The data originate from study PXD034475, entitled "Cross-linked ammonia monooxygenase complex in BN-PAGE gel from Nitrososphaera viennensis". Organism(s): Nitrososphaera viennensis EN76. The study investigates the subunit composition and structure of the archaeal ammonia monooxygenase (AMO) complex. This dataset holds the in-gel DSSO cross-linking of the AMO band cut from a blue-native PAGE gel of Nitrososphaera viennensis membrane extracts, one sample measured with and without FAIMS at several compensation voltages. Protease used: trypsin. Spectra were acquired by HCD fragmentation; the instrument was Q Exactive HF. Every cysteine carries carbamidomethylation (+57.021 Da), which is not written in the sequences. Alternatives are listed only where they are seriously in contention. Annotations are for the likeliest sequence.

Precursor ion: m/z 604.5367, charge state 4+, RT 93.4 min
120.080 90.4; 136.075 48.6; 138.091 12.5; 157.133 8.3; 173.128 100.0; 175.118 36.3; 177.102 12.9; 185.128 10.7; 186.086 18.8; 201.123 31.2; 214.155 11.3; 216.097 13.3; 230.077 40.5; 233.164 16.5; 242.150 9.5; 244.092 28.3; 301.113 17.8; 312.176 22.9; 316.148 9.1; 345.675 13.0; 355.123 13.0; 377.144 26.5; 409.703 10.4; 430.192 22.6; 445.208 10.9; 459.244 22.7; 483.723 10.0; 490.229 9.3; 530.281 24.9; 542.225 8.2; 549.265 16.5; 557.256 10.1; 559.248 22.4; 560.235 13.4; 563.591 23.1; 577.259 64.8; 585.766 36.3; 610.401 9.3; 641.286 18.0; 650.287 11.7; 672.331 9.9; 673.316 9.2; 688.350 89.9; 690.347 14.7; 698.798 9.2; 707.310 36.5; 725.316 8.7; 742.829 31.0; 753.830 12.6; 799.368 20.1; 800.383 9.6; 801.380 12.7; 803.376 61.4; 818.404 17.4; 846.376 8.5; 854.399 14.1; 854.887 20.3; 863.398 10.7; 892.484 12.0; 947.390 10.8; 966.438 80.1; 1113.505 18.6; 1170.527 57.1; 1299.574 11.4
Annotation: 120.080 [F immonium], 136.075 [Y immonium], 157.133 [internal LA-CO], 173.128 [a2], 175.118 [y1], 185.128 [internal LA], 186.086 [internal AN], 201.123 [b2], 214.155 [internal IQ-CO], 216.097 [internal NE-CO], 230.077 [internal DN], 242.150 [internal IQ], 244.092 [internal NE], 301.113 [internal NEG], 312.176 [y2], 316.148 [b3], 377.144 [internal DNF], 430.192 [b4], 459.244 [y3], 483.723 [y8^2], 490.229 [internal DNFI], 530.281 [y4], 549.265 [a5], 557.256 [y9^2], 559.248 [b5-H2O], 560.235 [b5-NH3], 577.259 [b5], 585.766 [y10^2], 641.286 [y11-H2O^2], 650.287 [y11^2], 672.331 [b6-H2O], 673.316 [b6-NH3], 688.350 [y6], 690.347 [b6], 698.798 [y12-NH3^2], 707.310 [y12^2], 742.829 [y13^2], 799.368 [y14^2], 800.383 [b7-H2O], 801.380 [b7-NH3], 803.376 [y7], 818.404 [b7], 854.399 [y15-H2O^2], 854.887 [y15-NH3^2], 863.398 [y15^2], 966.438 [y8], 1113.505 [y9], 1170.527 [y10], 1299.574 [y11]
Possible identities: {"TVDNFIQLANEGFYDGTAFHR": "confident, 99%"}
Molecular formula: C109H155N29O34 | Error: -4.7 ppm | Backbone bonds with an ion: 18 of 20 | Species: Nitrososphaera viennensis | Precursor neutral mass: 2414.118 Da